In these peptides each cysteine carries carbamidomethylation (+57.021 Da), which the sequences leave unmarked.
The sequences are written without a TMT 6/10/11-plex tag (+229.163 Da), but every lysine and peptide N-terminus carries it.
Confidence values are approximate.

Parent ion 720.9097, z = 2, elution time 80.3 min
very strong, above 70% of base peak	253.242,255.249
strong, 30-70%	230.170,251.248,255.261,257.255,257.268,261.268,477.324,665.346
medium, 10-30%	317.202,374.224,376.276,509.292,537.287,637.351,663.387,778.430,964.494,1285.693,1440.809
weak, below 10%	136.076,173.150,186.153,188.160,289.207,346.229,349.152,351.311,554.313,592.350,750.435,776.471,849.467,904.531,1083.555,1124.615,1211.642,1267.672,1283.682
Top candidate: SGYQLADTK
Confidence in the match: confident, 99%
Modifications: only the fixed ones
Elemental formula: C58[13C]8H107N13[15N]2O20
Precursor error: +1.6 ppm
Bond coverage: 8 of 8
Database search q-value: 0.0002
Protein match: Endoplasmin (A0A3Q2FP25)
Taxon: Cyprinodon variegatus
Precursor neutral mass: 1439.805 Da
Stretches of unproven order: none
What each peak is: 376.28 = y1 | 477.32 = y2 | 592.35 = y3 | 663.39 = y4 | 776.47 = y5 | 904.53 = y6 | 1124.62 = y8 | 317.20 = b1 | 374.22 = b2 | 537.29 = b3 | 665.35 = b4 | 778.43 = b5 | 849.47 = b6 | 964.49 = b7 | 289.21 = a1 | 346.23 = a2 | 509.29 = a3 | 637.35 = a4 | 750.44 = a5 | 1440.81 = precursor | 349.15 = int. GYQ | 136.08 = imm. Y | 230.17 = tag ion

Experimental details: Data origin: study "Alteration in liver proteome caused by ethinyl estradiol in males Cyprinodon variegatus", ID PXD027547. The sample was taken from Cyprinodon variegatus. Proteolysis was carried out with trypsin. The experiment used LTQ Orbitrap Elite as its mass spectrometer.